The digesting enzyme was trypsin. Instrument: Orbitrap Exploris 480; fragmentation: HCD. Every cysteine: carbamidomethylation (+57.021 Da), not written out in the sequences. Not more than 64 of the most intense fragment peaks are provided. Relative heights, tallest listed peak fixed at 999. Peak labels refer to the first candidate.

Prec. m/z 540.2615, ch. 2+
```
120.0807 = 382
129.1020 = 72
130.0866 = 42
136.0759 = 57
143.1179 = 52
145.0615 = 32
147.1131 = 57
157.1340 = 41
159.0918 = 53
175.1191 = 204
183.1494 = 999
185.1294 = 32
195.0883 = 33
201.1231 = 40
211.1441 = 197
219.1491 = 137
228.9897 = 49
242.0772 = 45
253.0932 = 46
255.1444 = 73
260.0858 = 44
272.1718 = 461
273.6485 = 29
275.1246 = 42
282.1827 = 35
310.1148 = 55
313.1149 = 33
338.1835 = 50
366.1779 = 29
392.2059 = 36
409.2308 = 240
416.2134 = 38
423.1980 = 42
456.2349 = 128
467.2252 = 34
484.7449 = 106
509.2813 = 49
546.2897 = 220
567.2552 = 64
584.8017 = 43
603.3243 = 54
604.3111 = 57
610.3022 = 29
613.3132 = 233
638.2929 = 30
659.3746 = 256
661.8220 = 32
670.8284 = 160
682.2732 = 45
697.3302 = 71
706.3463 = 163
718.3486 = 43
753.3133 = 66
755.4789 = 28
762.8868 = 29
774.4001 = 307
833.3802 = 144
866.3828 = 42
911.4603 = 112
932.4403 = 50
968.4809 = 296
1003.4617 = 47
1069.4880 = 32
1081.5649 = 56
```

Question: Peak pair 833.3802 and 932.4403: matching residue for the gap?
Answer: A gap of 99.0601 fits valine (V), residue mass 99.0684.

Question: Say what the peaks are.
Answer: 120.0807 immonium F, 159.0918 immonium W, 175.1191 y1, 219.1491 a2, 603.3243 y4, 718.3486 y5, 833.3802 y6, 932.4403 y7

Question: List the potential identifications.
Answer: FVDDLWER
Posterior probability: 99%

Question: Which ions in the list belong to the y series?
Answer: y1, y4, y5, y6 and y7.

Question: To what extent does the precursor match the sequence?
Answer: The calculated m/z equals 540.2615; accordingly, the error equals +0.1 ppm.

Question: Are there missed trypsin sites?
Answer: It has none.

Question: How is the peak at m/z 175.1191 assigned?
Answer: m/z 175.1191, ion y1, the last residue (R), charge 1+.